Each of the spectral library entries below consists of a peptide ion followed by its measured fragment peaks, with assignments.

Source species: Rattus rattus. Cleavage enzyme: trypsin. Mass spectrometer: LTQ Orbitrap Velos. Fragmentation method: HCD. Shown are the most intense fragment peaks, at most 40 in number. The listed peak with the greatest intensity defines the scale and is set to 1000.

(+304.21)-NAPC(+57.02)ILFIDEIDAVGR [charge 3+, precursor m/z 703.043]
[175.12]=173 <y1>;
[215.11]=73 <y2-NH3>;
[229.12]=89 <internal ID>;
[232.14]=220 <y2>;
[233.16]=248 <internal LF-CO>;
[245.08]=183 <internal DE>;
[258.09]=112 <internal PC(+57.02)>;
[261.16]=110 <internal LF>;
[294.17]=82;
[302.69]=109;
[328.69]=116;
[331.21]=94 <y3>;
[358.16]=125 <internal IDE>;
[374.19]=127;
[376.19]=80 <internal FID>;
[385.23]=120;
[402.25]=650 <y4>;
[419.25]=415 <b1>;
[429.09]=81;
[430.73]=79;
[445.12]=321;
[451.31]=89;
[462.29]=162 <a2>;
[487.27]=86;
[490.29]=1000 <b2>;
[517.27]=290 <y5>;
[560.81]=77;
[630.36]=255 <y6>;
[656.36]=401;
[719.38]=103 <a4>;
[747.37]=698 <b4>;
[759.40]=320 <y7>;
[832.46]=210 <a5>;
[860.46]=659 <b5>;
[874.43]=548 <y8>;
[973.54]=443 <b6>;
[987.51]=274 <y9>;
[1120.61]=165 <b7>;
[1134.58]=160 <y10>;
[1135.58]=188 <y10+i>
Est. probability: 0.99